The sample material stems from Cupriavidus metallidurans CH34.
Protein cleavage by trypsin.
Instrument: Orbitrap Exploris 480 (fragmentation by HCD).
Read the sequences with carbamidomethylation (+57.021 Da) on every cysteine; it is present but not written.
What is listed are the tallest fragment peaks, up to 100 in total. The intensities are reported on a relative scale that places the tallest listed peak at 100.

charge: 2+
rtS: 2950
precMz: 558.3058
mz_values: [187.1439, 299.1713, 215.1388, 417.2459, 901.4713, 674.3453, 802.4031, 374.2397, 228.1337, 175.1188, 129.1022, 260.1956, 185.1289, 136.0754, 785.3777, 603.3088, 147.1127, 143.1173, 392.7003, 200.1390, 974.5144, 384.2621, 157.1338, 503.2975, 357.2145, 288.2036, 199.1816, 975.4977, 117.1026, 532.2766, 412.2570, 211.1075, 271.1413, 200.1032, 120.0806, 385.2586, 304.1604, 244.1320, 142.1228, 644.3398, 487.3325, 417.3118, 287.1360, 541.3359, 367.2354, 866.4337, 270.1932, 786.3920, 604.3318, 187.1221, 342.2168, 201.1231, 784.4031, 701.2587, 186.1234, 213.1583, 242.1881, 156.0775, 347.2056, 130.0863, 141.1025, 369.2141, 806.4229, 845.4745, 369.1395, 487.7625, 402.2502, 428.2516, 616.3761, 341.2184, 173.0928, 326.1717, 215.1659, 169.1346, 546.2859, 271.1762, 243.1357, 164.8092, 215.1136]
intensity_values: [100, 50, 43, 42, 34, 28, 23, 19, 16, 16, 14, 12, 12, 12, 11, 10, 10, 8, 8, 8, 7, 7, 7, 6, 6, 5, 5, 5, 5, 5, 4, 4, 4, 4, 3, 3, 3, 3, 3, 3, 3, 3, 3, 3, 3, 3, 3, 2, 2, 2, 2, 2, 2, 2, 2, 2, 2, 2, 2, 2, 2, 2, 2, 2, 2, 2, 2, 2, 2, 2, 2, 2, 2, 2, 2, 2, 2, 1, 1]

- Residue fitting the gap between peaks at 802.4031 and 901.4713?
  gap=99.0682; residue=valine (V); residue mass=99.0684

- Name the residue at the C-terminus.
  It is glutamate (E).

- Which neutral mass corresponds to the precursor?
  The neutral mass is 1114.597 Da, from (m/z − 1.00728) × 2.

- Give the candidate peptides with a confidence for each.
  TIVQAADIRE
Chance of being right: 99%
Alternative assignments: none found

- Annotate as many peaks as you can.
  304.1604 = y2+; 417.2459 = y3+; 532.2766 = y4+; 603.3088 = y5+; 674.3453 = y6+; 802.4031 = y7+; 901.4713 = y8+; 215.1388 = b2+; 287.1360 = y2-NH3+; 785.3777 = y7-NH3+; 392.7003 = y7-H2O++; 187.1439 = a2+; 200.1032 = int. QA; 200.1390 = int. VQ-CO; 213.1583 = int. IV; 228.1337 = int. VQ; 270.1932 = int. IR; 271.1413 = int. QAA; 299.1713 = int. VQA; 341.2184 = int. IVQ; 412.2570 = int. IVQA

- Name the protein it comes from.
  Extra-cytoplasmic Solute Receptor (bug, Q1LHA0), residues 347 to 356.

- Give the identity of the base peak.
  The peak at m/z 187.1439 is assigned to a2+, which represents the first 2 residues (TI), charge 1+, minus CO.

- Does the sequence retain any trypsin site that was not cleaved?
  1; cleavage was missed after R9.